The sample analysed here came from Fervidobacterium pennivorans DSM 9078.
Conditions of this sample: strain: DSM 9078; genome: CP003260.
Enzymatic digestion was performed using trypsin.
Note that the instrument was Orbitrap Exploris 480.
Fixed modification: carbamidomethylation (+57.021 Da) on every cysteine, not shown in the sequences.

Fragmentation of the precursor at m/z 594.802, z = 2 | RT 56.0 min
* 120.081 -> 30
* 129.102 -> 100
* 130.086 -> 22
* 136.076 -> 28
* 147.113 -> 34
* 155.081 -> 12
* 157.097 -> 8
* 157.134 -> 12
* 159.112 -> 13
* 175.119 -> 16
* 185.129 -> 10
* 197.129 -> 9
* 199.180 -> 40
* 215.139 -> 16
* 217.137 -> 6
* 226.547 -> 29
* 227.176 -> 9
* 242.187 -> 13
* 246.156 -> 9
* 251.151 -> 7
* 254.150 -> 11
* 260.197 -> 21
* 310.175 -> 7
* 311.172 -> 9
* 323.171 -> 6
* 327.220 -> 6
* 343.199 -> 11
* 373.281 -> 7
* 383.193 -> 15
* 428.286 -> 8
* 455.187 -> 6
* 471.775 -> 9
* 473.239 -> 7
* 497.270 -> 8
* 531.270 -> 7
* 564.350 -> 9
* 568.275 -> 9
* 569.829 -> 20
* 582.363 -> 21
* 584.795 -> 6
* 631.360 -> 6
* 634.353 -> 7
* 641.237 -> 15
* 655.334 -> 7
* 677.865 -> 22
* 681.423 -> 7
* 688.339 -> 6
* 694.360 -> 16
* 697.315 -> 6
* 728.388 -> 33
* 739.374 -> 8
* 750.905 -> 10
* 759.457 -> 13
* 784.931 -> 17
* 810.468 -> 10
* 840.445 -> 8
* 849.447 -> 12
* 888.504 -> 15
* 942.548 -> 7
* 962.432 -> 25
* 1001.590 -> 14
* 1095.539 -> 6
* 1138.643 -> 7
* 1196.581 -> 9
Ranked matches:
  IISEMAAYYK	65%
  anything else	35%
Observed mass: 1187.589 Da
Peak identities: 147.11 -> y1 +K | 310.18 -> y2 +Y | 473.24 -> y3 +Y | 962.43 -> y8 | 227.18 -> b2 +II | 129.10 -> y1-H2O | 130.09 -> y1-NH3 | 199.18 -> a2 | 136.08 -> immonium Y